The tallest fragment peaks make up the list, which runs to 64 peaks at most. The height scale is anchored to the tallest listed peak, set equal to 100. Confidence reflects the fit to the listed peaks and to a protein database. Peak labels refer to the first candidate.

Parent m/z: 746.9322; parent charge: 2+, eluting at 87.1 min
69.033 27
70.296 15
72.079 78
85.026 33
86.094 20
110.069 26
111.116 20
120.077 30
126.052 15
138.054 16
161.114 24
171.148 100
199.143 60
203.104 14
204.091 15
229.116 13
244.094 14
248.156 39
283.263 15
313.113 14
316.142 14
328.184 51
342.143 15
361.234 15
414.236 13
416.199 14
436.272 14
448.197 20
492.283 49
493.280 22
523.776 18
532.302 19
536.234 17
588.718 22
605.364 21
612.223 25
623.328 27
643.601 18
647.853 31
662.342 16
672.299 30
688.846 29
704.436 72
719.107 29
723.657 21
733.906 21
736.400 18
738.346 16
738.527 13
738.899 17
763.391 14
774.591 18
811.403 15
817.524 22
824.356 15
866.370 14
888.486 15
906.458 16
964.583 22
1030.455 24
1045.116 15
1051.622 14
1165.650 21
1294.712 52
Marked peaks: 248.156 y2; 492.283 y4; 605.364 y5; 704.436 y6; 817.524 y7; 964.583 y8; 1051.622 y9; 1165.650 y10; 1294.712 y11; 647.853 y11++; 199.143 b2; 328.184 b3; 888.486 b8; 171.148 a2; 229.116 VE internal; 72.079 imm. V; 86.094 imm. L/I; 120.077 imm. F
First choice: VVENSFIVIMITK
How sure: near certain
Mods: none
Calculated monoisotopic mass: 1491.8371 Da
Explained intensity: 45%
Backbone bonds with an ion: 9 of 12

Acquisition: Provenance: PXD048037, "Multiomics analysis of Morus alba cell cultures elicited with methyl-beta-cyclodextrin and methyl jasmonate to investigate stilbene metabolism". Derived from Morus alba. Sample conditions: material: suspension culture cells; extract: total protein, phenol extraction, tryptic digest; treatment: control (unelicited); time: 24 h. enzyme=trypsin. Instrument: 6550 iFunnel Q-TOF LC/MS, CID.